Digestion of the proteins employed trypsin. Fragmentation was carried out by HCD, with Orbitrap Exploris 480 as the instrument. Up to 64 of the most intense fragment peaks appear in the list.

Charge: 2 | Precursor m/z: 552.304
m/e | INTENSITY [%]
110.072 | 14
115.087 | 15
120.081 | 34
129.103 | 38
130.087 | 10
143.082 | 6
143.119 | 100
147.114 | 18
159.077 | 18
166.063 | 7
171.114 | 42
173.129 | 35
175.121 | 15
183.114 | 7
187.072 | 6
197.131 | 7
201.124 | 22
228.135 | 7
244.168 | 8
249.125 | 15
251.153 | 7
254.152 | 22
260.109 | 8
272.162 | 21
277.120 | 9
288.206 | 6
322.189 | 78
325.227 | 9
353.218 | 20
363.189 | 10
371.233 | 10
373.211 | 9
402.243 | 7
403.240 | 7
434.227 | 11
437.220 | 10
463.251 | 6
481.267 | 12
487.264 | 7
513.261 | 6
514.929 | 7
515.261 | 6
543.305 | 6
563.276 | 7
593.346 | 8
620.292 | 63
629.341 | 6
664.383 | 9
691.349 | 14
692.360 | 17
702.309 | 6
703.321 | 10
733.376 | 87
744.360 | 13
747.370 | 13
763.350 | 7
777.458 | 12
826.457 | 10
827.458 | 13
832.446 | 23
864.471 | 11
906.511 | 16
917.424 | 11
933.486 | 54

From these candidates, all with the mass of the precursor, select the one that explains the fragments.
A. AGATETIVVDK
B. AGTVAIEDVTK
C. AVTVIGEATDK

The answer is AVTVIGEATDK, option C.

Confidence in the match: confident
Assigned peaks:
129.10  y1-H2O
130.09  y1-NH3
143.12  a2
147.11  y1
159.08  GE-CO internal
171.11  b2
173.13  VT-CO internal
183.11  VT-H2O internal
187.07  GE internal
201.12  VT internal
244.17  a3
254.15  b3-H2O
272.16  b3
353.22  b4-H2O
363.19  y3
371.23  b4
434.23  y4
563.28  y5
620.29  y6
733.38  y7
832.45  y8
933.49  y9